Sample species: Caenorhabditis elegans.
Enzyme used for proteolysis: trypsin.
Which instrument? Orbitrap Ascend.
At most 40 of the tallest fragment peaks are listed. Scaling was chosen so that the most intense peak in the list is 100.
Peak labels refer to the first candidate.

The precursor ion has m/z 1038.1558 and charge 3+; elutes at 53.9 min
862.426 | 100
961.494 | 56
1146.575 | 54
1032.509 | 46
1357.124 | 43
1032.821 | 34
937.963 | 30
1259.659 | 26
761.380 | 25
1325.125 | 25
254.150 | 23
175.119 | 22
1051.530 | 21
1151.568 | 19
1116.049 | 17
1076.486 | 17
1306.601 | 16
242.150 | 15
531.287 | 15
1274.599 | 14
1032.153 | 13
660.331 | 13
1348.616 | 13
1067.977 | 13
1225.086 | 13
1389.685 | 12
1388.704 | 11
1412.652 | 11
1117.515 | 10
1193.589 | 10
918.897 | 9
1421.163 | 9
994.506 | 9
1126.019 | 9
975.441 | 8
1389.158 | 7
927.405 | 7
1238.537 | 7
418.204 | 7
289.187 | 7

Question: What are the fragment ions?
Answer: 175.119 is y1, 418.204 is y3, 531.287 is y4, 660.331 is y5, 761.380 is y6, 862.426 is y7, 961.494 is y8, 1146.575 is y10, 1259.659 is y11, 1388.704 is y12, 937.963 is y16++, 994.506 is y17++, 1051.530 is y18++, 1116.049 is y19++, 1151.568 is y20++, 1225.086 is y21++, 1306.601 is y22++, 1357.124 is y23++, 1421.163 is y24++, 1238.537 is b11, 927.405 is b16++, 1076.486 is b19++, 1126.019 is b20++, 1274.599 is y22-CH4SO++, 1325.125 is y23-CH4SO++, 1348.616 is y23-NH3++, 1389.158 is y24-CH4SO++, 1412.652 is y24-NH3++, 254.150 is b3-H2O, 918.897 is b16-NH3++, 975.441 is b17-NH3++, 1067.977 is b19-NH3++, 1117.515 is b20-NH3++, 1032.153 is precursor-H2O+++, 242.150 is internal LQ

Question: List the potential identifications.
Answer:
1. GTLQTM[+31.9898]M[+15.9949]AENIRDNTELNAVTTELQDR (prob. 90%)

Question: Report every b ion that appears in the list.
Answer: b11, b16, b19 and b20.

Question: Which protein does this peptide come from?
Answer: Chromosome condensation protein dpy-27 (dpy-27, P48996), residues 534 to 560.

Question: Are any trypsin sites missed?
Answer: The count is 1, after R12.